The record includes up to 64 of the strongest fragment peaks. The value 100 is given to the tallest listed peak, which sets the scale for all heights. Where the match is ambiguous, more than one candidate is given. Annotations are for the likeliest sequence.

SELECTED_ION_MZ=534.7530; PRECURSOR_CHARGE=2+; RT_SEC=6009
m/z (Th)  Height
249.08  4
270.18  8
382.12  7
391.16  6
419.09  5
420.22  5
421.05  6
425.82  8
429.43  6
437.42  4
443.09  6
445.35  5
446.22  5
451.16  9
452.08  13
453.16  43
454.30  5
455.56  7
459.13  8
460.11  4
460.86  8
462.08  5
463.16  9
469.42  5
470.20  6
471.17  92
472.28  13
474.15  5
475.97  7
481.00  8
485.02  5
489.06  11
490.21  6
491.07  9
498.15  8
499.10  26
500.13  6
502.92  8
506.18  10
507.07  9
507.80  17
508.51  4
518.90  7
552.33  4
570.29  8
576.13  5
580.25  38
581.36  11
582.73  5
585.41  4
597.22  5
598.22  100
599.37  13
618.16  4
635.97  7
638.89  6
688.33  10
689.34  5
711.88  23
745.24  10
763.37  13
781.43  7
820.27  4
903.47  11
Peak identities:
ion	m/z
y4	471.17
y7	781.43
b5	499.10
b6	598.22
b7	745.24
b9	903.47
y2-H2O	249.08
y4-H2O	453.16
y7-H2O	763.37
b3-H2O	270.18
b6-H2O	580.25
y4-H2O 13C	454.30
y4 13C	472.28
b5 13C	500.13
b6-H2O 13C	581.36
b6 13C	599.37
Possible identities:
  EASPNVFGTF, probability 99%
Monoisotopic mass: 1067.4924 Da | Share of listed intensity explained: 54% | Bonds covered: 5 of 9 | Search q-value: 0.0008 | Observed mass: 1067.491 Da | Residues whose order the peaks leave open: E1-S3, P4-N5, G8-T9

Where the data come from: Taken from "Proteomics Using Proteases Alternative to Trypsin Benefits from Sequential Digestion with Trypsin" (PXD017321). The sample originates from Schizosaccharomyces pombe OY26. Fragmentation by CID; spectra measured on LTQ Orbitrap Elite. Fragment tolerance: 0.5 m/z.